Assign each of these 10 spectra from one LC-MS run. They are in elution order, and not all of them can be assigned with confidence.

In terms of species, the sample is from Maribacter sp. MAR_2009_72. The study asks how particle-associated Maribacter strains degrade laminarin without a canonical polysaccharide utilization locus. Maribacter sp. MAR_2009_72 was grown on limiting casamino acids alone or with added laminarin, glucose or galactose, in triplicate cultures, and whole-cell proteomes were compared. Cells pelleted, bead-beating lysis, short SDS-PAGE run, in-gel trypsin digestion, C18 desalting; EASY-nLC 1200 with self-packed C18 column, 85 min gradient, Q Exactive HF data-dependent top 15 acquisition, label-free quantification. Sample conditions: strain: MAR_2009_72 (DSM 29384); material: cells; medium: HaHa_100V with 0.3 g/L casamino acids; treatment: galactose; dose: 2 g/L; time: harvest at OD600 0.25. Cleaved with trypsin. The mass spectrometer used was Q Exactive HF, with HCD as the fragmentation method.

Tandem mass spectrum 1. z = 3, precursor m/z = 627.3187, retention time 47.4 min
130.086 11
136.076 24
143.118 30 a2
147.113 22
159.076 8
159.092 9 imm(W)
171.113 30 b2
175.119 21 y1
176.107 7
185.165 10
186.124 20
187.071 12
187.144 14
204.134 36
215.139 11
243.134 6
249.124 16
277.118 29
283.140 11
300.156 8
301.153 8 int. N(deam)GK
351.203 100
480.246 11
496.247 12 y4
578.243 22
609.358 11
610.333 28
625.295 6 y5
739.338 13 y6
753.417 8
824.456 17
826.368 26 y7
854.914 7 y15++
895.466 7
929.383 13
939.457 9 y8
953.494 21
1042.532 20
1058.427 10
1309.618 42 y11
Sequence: VAVN(deam)GKPSWLSNESSFR at M+1 0.85

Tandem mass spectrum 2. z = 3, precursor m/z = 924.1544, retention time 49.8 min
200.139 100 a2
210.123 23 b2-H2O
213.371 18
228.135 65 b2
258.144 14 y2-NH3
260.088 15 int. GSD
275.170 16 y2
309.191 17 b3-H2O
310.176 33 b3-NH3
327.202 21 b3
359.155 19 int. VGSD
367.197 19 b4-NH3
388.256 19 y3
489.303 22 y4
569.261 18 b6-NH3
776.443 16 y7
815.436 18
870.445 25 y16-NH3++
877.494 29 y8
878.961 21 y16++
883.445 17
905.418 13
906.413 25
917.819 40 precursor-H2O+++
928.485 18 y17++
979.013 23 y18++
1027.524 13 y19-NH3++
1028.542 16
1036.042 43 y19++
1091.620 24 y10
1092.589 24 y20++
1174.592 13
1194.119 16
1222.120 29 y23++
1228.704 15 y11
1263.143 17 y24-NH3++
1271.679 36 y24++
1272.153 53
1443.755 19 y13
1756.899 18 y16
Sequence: QVVGSDINTVQNANTHTITSSLTLQK at M+1 0.99

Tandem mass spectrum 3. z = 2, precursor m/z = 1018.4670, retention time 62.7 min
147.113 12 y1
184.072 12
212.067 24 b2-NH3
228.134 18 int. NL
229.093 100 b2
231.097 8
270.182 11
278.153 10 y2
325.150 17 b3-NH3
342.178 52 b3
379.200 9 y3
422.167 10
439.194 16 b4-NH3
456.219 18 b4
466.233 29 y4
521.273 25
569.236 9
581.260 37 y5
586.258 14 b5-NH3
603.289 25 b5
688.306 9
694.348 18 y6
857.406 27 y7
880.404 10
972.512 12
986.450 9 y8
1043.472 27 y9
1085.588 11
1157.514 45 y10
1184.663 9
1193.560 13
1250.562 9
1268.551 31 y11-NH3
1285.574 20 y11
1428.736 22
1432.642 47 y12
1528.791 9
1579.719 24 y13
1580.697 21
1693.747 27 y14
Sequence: NNLNFFQNGEYIDSTMK at M+1 0.99

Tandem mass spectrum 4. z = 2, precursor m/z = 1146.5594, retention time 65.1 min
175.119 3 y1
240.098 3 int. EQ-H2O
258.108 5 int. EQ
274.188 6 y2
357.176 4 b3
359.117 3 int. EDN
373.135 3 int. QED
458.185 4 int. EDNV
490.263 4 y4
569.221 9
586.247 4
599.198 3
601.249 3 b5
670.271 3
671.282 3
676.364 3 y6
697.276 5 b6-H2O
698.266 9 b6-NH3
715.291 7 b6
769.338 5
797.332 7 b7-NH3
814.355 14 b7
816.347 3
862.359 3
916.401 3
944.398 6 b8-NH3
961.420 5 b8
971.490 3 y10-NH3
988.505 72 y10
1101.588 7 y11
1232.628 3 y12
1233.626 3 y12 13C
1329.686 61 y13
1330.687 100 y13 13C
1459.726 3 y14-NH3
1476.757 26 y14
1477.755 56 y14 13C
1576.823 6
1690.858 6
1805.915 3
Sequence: VEQEDNVFPMIPSGASVSEVR at M+2 0.99

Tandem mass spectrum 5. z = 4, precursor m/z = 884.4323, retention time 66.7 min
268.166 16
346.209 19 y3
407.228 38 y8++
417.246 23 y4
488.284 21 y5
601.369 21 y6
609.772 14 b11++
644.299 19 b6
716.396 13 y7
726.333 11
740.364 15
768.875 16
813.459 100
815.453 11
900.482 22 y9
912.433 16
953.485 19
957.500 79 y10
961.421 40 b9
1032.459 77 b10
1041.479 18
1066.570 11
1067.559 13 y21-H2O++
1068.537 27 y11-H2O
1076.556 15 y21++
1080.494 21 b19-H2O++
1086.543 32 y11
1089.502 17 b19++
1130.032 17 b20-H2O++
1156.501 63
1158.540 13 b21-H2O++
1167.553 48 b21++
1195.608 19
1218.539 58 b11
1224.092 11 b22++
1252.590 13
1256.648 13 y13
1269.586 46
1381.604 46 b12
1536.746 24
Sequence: RVESGDTTDAWYPQLHSFSVGLEGSPDLAAAQK at M+2 0.99

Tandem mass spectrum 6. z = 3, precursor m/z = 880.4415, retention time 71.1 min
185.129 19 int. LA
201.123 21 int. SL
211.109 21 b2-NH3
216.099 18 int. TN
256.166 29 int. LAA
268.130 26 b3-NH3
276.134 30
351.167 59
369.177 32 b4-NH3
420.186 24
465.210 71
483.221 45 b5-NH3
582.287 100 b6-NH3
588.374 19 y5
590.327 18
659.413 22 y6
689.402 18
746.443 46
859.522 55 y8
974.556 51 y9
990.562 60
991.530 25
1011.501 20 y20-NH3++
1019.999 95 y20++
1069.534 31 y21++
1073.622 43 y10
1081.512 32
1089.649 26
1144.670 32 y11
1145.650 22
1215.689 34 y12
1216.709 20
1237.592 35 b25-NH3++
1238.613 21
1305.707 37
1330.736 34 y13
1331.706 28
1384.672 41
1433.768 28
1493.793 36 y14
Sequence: LNGTNVGGNTSEYDAAVDSLAAEIKK at M+2 0.80; alternatively LN(deam)GTNVGGNTSEYDAAVDSLAAEIKK at M+1 0.05

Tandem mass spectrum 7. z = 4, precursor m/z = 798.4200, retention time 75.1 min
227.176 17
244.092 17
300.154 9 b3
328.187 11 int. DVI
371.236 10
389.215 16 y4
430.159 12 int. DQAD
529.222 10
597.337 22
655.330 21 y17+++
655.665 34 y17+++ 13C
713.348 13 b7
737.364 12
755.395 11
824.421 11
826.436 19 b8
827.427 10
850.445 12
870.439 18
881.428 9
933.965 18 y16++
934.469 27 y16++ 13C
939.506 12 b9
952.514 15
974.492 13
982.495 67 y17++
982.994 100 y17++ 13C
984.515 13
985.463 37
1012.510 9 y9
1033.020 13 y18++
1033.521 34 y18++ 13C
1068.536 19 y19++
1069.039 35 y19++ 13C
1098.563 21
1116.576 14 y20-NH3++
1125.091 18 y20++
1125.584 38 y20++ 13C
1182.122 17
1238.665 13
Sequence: AIDQADVIILATPPGFRPYHFEYAINAGK at M+3 0.90

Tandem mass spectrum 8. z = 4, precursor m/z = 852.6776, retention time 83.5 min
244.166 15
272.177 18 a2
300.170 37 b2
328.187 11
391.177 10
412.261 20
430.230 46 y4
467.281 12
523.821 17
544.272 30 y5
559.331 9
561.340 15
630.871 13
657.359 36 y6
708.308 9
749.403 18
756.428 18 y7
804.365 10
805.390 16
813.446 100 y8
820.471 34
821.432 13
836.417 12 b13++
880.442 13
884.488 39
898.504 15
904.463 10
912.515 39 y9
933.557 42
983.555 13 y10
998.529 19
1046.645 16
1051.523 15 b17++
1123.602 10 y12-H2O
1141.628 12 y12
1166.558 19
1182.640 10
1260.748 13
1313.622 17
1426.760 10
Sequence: LWMNYLKPYVDTFITDTYGTAVGVINPDAK at M+2 0.75; alternatively IWMDYLKPYVDTFITDTYGTAVGVINPDAK at M+1 0.05; alternatively LWMN(deam)YLKPYVDTFITDTYGTAVGVINPDAK at M+1 0.05

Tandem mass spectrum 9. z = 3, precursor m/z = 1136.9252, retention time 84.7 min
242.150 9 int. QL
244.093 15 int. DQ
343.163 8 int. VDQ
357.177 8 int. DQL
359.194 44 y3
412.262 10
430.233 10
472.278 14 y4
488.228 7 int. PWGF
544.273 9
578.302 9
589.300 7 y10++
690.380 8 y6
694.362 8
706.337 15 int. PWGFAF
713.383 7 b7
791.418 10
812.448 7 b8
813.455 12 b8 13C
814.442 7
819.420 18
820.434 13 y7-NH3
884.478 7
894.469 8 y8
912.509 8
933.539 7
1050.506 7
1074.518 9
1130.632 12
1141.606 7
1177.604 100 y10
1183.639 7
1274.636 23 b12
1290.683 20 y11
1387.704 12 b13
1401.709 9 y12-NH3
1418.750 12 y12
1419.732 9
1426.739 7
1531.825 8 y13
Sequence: VITPNTSVFDAELFVDQLQIPWGFAFLPDK at M+1 0.90

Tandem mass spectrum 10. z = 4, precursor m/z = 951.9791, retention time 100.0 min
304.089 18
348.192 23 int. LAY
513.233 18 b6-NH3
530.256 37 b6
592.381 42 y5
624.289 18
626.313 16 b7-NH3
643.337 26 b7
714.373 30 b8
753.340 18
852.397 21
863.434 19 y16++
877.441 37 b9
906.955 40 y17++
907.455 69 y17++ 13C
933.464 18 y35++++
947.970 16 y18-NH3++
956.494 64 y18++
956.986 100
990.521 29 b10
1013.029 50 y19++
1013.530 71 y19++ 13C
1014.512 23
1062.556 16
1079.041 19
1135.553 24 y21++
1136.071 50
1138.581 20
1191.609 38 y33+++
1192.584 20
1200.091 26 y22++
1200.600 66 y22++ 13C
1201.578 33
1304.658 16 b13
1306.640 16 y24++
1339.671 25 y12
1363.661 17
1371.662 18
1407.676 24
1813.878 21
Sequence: AASSNVLAYLAENVENMIVSSADLSNSDKTDGFLKK at M+3 0.80